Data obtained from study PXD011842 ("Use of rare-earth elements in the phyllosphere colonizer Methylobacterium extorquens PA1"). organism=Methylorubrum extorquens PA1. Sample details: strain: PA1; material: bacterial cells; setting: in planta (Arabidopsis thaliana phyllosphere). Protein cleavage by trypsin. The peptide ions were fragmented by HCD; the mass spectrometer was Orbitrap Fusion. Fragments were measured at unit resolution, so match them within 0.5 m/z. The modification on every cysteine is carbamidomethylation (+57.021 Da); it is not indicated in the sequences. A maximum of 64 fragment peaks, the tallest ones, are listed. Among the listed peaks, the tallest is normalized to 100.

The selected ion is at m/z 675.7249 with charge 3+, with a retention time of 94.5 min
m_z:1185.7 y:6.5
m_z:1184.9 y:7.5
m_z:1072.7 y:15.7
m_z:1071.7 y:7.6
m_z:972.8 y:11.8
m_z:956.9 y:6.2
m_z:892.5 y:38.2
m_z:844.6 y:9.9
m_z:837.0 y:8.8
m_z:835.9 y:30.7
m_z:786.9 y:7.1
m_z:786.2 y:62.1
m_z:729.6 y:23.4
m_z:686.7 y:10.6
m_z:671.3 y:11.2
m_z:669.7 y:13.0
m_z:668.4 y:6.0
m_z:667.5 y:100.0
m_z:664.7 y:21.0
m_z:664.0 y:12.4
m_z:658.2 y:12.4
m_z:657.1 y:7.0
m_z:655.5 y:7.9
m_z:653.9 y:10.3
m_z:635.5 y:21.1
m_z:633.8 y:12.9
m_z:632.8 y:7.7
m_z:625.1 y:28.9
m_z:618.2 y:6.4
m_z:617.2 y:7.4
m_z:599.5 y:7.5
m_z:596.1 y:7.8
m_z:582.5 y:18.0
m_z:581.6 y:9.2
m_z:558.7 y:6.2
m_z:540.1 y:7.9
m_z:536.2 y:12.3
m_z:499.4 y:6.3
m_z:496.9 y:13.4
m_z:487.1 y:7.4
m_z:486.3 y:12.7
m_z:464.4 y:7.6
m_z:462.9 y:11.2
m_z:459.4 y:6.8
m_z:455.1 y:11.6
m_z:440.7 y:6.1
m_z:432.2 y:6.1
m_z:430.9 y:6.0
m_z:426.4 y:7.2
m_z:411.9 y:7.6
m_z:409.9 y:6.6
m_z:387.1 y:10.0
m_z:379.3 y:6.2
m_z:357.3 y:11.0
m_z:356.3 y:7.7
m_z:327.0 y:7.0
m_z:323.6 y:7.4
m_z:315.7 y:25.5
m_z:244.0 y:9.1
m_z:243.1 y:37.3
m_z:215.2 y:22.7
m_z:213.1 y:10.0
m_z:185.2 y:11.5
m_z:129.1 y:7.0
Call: LEIVLSDALVEGAVEAIRK
Certainty: very strong
Alternatives: none found
Modified residues: none; Theoretical neutral mass: 2024.1518 Da; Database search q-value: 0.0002; Taxon: Methylorubrum extorquens
Marked peaks: 129.1 [y1-H2O], 243.1 [b2], 356.3 [b3], 455.1 [b4], 536.2 [y10^2], 669.7 [precursor-H2O^3], 729.6 [y14^2], 786.2 [y7 or y15^2], 835.9 [y16^2], 892.5 [y17^2]